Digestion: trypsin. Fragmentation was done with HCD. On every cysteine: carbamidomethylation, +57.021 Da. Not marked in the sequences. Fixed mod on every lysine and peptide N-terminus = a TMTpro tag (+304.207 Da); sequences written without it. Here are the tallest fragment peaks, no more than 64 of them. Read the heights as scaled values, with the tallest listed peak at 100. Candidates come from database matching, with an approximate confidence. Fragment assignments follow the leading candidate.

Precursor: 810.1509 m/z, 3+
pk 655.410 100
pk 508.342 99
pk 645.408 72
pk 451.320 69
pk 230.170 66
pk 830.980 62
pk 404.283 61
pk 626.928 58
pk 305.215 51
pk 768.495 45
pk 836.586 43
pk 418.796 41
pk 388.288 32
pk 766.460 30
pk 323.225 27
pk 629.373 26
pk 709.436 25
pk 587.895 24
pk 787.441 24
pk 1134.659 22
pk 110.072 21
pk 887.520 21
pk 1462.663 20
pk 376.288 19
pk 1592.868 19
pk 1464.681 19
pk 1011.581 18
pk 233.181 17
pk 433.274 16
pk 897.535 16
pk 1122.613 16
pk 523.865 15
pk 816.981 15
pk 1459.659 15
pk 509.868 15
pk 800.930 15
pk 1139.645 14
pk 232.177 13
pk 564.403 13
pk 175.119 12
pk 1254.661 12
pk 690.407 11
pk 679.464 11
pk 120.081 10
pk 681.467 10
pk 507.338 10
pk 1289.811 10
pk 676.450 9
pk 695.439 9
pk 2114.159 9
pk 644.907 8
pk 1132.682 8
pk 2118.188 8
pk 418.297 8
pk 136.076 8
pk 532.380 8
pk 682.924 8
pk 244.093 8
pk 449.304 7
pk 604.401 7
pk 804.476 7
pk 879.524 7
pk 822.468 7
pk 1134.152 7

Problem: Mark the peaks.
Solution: 451.320 y1 +K | 508.342 y2 +G | 655.410 y3 +F | 768.495 y4 +L | 897.535 y5 +E | 1011.581 y6 +N | 1139.645 y7 +Q | 1254.661 y8 +D | 1592.868 y11 +PLQ | 404.283 b1 +V | 836.586 b2 +K | 418.796 b2^2+ | 523.865 b4^2+ +PL | 587.895 b5^2+ +Q | 1289.811 b6 +D | 645.408 b6^2+ | 709.436 b7^2+ +Q | 766.460 b8^2+ +N | 830.980 b9^2+ +E | 887.520 b10^2+ +L | 879.524 y5-H2O | 1122.613 y7-NH3 | 822.468 b9-NH3^2+ | 376.288 a1 | 804.476 prec-NH3^3+ | 244.093 internal QD | 120.081 immonium F | 305.215 cleaved tag

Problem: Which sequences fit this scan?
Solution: VKPLQDQNELFGK (0.99)